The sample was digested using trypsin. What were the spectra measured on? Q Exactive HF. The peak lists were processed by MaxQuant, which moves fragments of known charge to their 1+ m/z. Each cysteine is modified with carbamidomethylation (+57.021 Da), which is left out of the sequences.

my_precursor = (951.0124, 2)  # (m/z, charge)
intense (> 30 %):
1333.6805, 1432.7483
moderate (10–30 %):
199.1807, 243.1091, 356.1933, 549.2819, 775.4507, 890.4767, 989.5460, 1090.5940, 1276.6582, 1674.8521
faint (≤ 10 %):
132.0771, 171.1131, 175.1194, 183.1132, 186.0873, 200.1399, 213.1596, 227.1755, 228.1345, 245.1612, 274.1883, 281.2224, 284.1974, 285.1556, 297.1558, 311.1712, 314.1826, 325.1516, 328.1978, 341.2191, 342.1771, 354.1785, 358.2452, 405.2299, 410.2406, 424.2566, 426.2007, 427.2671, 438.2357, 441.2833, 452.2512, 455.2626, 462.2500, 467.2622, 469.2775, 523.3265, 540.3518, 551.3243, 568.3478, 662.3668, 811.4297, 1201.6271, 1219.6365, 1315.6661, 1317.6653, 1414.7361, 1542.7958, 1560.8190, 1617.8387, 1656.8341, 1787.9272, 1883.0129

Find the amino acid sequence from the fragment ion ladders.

With m/z 951.0124 and charge 2+, the precursor has a neutral mass of 1900.010 Da.

From the C-terminus, the y series, with water plus one proton (19.018) as its origin:
y1 175.1194: +156.1016 = R
y2 274.1883: +99.0689 = V
y3 405.2299: +131.0416 = M
y4 462.2500: +57.0201 = G
y5 549.2819: +87.0319 = S
y6 662.3668: +113.0849 = L/I
y7 775.4507: +113.0839 = L/I
y8 890.4767: +115.0260 = D
y9 989.5460: +99.0693 = V
y10 1090.5940: +101.0480 = T
y11 1219.6365: +129.0425 = E
y12 1276.6582: +57.0217 = G
y13 1333.6805: +57.0223 = G
y14 1432.7483: +99.0678 = V
y15 1560.8190: +128.0707 = Q
y16 1617.8387: +57.0197 = G
y17 1674.8521: +57.0134 = G
y18 1787.9272: +113.0751 = L/I
Last y ion to MH+: 113.09 = L/I

The b series goes from the N-terminus, and its starting value is a proton (1.007):
b2 227.1755: +226.1682 = perhaps L/I + L/I
b3 284.1974: +57.0219 = G
b4 341.2191: +57.0217 = G
b5 469.2775: +128.0584 = Q
b6 568.3478: +99.0703 = V
b? 811.4297: +243.0819 = a gap (could be D + Q, or E + N, or G + W, in either order)

The matched peptide is LLGGQVGGETVDLLSGMVR, calculated mass 1900.009 Da. The mass differences alone cannot distinguish L from I.

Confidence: 0.99
Matched peaks: {"171.1131": "int. LG", "175.1194": "y1", "186.0873": "int. GQ", "199.1807": "a2", "200.1399": "int. QV-CO", "227.1755": "b2", "228.1345": "int. QV", "243.1091": "int. GGQ", "274.1883": "y2", "284.1974": "b3", "285.1556": "int. GQV", "341.2191": "b4", "342.1771": "int. GGQV", "356.1933": "int. LGGQ", "405.2299": "y3", "441.2833": "a5", "452.2512": "b5-NH3", "462.2500": "y4", "469.2775": "b5", "540.3518": "a6", "549.2819": "y5", "551.3243": "b6-NH3", "568.3478": "b6", "662.3668": "y6", "775.4507": "y7", "811.4297": "b9", "890.4767": "y8", "989.5460": "y9", "1090.5940": "y10", "1201.6271": "y11-H2O", "1219.6365": "y11", "1276.6582": "y12", "1315.6661": "y13-H2O", "1333.6805": "y13", "1414.7361": "y14-H2O", "1432.7483": "y14", "1542.7958": "y15-H2O", "1560.8190": "y15", "1617.8387": "y16", "1656.8341": "y17-H2O", "1674.8521": "y17", "1787.9272": "y18"}